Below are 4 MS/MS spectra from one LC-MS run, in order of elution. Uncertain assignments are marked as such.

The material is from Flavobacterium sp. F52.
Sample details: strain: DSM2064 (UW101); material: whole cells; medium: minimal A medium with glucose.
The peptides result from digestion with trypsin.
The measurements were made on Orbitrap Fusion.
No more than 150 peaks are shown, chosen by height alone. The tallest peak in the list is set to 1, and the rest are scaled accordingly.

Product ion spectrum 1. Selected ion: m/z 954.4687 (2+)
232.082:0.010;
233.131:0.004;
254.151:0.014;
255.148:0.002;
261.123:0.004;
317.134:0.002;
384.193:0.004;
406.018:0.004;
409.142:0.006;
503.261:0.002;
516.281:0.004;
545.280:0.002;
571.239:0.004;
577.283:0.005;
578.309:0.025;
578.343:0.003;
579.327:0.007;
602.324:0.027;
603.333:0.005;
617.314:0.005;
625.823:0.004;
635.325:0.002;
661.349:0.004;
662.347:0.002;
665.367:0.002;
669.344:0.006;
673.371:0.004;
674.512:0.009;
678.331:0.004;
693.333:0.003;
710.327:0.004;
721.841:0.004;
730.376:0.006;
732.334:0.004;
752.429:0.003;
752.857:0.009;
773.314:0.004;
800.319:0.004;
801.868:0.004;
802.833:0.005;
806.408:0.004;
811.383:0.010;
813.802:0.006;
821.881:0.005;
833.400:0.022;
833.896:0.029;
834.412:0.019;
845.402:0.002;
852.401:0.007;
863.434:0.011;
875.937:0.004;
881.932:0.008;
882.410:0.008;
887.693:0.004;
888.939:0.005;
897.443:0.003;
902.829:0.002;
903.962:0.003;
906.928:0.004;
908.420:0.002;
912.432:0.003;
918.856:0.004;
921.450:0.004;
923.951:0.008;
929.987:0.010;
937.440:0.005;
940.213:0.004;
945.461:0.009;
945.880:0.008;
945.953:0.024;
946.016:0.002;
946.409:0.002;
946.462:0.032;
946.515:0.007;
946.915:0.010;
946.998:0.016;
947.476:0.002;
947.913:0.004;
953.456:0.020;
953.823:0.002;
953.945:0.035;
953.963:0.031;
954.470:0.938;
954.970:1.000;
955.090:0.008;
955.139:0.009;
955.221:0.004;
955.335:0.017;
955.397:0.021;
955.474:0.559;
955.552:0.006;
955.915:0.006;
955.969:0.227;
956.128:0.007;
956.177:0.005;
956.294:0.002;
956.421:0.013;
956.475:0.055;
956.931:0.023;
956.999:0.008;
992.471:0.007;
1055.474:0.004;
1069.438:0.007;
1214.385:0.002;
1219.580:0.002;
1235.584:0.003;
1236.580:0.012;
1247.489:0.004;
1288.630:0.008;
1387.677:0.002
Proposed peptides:
- NKPYVAPTENTN[Deamidated]STDKK (85%)
Order taken from the database: P3-Y4, P7-E9, N10-T11, S13-K17
Labelled peaks: 503.261 (b4) | 578.309 (y5) | 602.324 (b5) | 603.333 (b5 M+1) | 673.371 (b6) | 693.333 (y6) | 833.400 (y15++) | 833.896 (y15++ M+1) | 888.939 (y16-NH3++) | 897.443 (y16++) | 908.420 (y8) | 945.461 (parent-H2O++) | 945.953 (parent-NH3++) | 946.462 (parent-NH3++ M+1) | 954.470 (parent++) | 954.970 (parent++ M+1) | 1235.584 (y11) | 1387.677 (y13-H2O)

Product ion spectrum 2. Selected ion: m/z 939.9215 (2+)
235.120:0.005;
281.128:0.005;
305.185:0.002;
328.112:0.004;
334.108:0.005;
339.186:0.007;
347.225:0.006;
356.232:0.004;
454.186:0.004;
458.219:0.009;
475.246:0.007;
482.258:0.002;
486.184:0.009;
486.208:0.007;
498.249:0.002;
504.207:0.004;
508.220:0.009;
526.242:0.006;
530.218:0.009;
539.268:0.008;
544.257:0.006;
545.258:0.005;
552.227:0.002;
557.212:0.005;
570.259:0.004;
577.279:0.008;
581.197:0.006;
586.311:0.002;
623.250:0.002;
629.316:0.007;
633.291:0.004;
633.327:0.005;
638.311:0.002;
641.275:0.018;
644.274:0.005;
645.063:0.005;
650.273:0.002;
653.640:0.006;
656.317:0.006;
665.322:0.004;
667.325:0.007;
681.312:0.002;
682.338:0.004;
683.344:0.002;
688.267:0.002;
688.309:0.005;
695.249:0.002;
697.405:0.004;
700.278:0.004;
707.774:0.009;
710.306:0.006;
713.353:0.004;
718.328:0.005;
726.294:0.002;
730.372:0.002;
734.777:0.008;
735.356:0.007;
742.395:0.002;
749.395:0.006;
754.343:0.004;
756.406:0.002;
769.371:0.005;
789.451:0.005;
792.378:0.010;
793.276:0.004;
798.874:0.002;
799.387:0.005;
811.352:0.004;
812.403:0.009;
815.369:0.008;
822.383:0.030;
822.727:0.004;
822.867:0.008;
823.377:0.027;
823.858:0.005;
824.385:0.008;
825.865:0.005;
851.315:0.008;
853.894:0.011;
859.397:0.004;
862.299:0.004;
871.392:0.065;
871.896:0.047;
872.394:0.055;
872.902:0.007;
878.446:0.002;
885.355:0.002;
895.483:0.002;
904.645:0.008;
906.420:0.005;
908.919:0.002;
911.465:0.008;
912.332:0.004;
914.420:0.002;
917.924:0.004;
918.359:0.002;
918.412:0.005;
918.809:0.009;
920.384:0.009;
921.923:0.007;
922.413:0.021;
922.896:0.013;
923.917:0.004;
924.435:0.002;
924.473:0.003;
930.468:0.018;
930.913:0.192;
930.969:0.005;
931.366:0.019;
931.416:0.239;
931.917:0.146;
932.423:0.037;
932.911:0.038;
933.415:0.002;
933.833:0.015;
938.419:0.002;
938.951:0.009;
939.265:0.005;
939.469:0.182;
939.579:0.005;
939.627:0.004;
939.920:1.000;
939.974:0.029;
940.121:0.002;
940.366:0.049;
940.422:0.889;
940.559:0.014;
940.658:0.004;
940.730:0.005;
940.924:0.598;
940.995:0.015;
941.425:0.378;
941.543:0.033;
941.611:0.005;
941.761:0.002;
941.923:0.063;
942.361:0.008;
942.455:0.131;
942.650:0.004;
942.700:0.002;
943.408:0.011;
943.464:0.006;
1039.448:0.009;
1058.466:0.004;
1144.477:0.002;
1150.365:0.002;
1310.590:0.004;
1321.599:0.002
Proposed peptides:
- HPQYN[Deamidated]SITDSPYHYR (95%)
Order taken from the database: Q3-Y4, S6-D9, H13-R15
Labelled peaks: 235.120 (b2) | 458.219 (y3-NH3) | 475.246 (y3) | 498.249 (a4) | 504.207 (int(PQYN[Deamidated])) | 526.242 (b4) | 623.250 (b5-H2O) | 638.311 (y4) | 641.275 (b5) | 718.328 (y5-NH3) | 735.356 (y5) | 822.383 (y6) | 822.867 (y13++) | 871.392 (y14++) | 871.896 (y14++ M+1) | 872.394 (y14++ M+2) | 872.902 (y14++ M+3) | 920.384 (y7-NH3) | 924.435 (b8-H2O) | 930.913 (parent-H2O++) | 931.416 (parent-NH3++) | 931.917 (parent-NH3++ M+1) | 932.423 (parent-NH3++ M+2) | 939.920 (parent++) | 1039.448 (b9-H2O) | 1144.477 (b10)

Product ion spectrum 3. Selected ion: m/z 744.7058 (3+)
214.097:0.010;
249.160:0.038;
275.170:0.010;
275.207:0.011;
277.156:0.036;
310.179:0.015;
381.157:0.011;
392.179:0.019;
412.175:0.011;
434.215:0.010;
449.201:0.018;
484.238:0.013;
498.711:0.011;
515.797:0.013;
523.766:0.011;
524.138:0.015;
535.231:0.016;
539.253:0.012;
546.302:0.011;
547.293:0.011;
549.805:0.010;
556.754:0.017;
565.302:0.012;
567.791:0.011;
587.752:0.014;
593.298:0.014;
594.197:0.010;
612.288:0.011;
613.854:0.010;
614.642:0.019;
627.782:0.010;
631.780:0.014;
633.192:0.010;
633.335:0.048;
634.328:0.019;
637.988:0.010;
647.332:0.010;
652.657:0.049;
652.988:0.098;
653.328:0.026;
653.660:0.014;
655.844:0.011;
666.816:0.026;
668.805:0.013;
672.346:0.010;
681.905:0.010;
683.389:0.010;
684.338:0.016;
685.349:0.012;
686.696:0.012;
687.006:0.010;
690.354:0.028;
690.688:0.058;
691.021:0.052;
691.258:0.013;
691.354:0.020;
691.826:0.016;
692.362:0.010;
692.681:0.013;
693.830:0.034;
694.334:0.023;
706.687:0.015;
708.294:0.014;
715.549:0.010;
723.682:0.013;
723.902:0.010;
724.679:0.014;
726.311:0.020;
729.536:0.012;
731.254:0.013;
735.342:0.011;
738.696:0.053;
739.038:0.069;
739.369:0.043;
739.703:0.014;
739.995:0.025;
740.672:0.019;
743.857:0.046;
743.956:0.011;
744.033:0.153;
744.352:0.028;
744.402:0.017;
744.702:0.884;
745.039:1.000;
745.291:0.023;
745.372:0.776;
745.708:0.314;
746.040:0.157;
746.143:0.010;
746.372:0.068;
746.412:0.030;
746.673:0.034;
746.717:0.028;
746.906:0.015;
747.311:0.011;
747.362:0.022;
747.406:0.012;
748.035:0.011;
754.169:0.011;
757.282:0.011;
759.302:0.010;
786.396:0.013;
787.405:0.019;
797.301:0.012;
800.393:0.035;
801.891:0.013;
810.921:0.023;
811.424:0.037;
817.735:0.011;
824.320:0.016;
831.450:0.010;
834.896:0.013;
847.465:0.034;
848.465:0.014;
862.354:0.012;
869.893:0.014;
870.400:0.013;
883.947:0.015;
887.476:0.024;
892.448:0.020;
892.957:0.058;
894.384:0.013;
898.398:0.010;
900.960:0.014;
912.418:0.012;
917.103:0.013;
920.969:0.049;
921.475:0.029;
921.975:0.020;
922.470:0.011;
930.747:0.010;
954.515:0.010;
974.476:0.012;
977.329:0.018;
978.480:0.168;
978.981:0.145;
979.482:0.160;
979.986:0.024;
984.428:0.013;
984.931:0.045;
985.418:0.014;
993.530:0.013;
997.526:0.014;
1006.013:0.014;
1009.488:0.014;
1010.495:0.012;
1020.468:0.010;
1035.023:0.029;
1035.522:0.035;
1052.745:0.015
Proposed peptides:
- YLN[Deamidated]GYEEHKHLTLSISGNR (99%)
Order taken from the database: E6-L11, I15-R19
Labelled peaks: 249.160 (a2) | 277.156 (b2) | 392.179 (b3) | 449.201 (b4) | 546.302 (y5) | 627.782 (b10-H2O++) | 633.335 (y6) | 652.657 (y17+++) | 652.988 (y17+++ M+1) | 653.328 (y17+++ M+2) | 653.660 (y17+++ M+3) | 690.354 (y18+++) | 690.688 (y18+++ M+1) | 691.021 (y18+++ M+2) | 691.354 (y18+++ M+3) | 735.342 (b12-NH3++) | 738.696 (parent-H2O+++) | 744.702 (parent+++) | 745.039 (parent+++ M+1) | 745.372 (parent+++ M+2) | 745.708 (parent+++ M+3) | 746.412 (y7) | 800.393 (b13++) | 810.921 (y14++) | 811.424 (y14++ M+1) | 834.896 (b14-H2O++) | 847.465 (y8) | 848.465 (y8 M+1) | 883.947 (y15-NH3++) | 892.448 (y15++) | 920.969 (y16++) | 921.475 (y16++ M+1) | 921.975 (y16++ M+2) | 922.470 (y16++ M+3) | 978.480 (y17++) | 978.981 (y17++ M+1) | 979.482 (y17++ M+2) | 979.986 (y17++ M+3) | 1035.023 (y18++) | 1035.522 (y18++ M+1)

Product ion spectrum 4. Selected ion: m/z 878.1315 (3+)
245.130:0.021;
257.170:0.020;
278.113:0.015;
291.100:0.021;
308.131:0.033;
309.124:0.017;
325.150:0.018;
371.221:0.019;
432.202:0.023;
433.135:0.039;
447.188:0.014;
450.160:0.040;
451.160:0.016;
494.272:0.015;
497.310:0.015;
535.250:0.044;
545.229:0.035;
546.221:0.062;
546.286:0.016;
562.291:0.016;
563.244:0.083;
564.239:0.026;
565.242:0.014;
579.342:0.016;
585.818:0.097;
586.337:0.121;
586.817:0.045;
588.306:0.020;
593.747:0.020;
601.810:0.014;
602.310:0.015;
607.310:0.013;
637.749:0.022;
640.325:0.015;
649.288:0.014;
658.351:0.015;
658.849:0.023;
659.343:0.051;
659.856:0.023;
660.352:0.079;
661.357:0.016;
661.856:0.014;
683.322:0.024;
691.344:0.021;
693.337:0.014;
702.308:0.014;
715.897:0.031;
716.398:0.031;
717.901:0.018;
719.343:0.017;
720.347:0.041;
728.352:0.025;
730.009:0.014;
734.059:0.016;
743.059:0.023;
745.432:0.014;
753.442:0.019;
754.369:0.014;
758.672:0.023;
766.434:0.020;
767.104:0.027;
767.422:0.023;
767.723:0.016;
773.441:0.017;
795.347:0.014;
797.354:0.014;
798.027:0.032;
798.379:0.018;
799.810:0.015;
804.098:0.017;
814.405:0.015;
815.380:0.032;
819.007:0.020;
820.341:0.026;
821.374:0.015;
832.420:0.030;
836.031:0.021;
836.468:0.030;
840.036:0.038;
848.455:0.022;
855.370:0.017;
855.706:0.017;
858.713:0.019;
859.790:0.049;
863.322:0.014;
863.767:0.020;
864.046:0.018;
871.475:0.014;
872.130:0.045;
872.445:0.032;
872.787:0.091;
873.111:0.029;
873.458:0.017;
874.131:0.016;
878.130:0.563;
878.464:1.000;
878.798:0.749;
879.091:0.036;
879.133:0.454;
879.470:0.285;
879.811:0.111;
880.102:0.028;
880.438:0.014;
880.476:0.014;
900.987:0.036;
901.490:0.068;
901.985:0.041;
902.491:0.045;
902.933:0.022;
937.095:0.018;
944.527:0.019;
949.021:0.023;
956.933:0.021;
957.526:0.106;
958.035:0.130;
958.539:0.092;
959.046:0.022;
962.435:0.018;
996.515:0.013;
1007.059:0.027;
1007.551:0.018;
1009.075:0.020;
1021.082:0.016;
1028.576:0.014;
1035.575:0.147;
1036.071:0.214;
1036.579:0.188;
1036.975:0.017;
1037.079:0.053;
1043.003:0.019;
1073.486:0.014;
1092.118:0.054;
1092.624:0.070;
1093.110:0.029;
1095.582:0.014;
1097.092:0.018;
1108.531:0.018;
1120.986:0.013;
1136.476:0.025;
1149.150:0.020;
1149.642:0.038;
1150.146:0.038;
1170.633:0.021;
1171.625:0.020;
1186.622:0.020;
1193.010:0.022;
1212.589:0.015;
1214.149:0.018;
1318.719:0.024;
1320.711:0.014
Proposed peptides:
- GN[Deamidated]YNLGVLEQIIFPEIDIDKVNK (80%)
- GNYN[Deamidated]LGVLEQIIFPEIDIDKVNK (15%)
Labelled peaks under the best match: 433.135 (b4-NH3) | 450.160 (b4) | 451.160 (b4 M+1) | 535.250 (a5) | 545.229 (b5-H2O) | 546.221 (b5-NH3) | 563.244 (b5) | 585.818 (y10++) | 683.322 (int(PEIDID)) | 691.344 (a7) | 702.308 (b7-NH3) | 715.897 (y12++) | 716.398 (y12++ M+1) | 719.343 (b7) | 814.405 (b8-H2O) | 815.380 (b8-NH3) | 832.420 (b8) | 836.468 (y14++) | 872.130 (parent-H2O+++) | 872.445 (parent-NH3+++) | 872.787 (parent-NH3+++ M+1) | 878.130 (parent+++) | 878.464 (parent+++ M+1) | 878.798 (parent+++ M+2) | 879.133 (parent+++ M+3) | 900.987 (y15++) | 901.490 (y15++ M+1) | 901.985 (y15++ M+2) | 902.491 (y15++ M+3) | 944.527 (y8) | 949.021 (y16-NH3++) | 957.526 (y16++) | 958.035 (y16++ M+1) | 958.539 (y16++ M+2) | 959.046 (y16++ M+3) | 1007.059 (y17++) | 1035.575 (y18++) | 1036.071 (y18++ M+1) | 1036.579 (y18++ M+2) | 1037.079 (y18++ M+3) | 1092.118 (y19++) | 1092.624 (y19++ M+1) | 1149.150 (y20++) | 1149.642 (y20++ M+1) | 1150.146 (y20++ M+2) | 1170.633 (y10) | 1186.622 (b21++)